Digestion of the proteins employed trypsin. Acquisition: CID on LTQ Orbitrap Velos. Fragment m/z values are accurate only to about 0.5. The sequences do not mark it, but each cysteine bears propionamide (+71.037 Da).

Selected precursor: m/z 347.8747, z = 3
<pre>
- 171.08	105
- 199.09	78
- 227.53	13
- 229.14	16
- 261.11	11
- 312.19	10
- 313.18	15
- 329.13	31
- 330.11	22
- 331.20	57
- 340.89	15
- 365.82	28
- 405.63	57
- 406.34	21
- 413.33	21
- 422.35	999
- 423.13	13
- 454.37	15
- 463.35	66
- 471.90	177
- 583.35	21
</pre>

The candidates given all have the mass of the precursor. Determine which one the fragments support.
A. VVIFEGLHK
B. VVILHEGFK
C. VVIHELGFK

Select A (VVIFEGLHK). Matches among the b and y ions: 8 for A, 5 for B and 5 for C.

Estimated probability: 0.99
Fragment annotation: 171.08: a2, 365.82: y6^2+, 413.33: y7-H2O^2+, 422.35: y7^2+, 454.37: y4, 471.90: y8^2+, 583.35: y5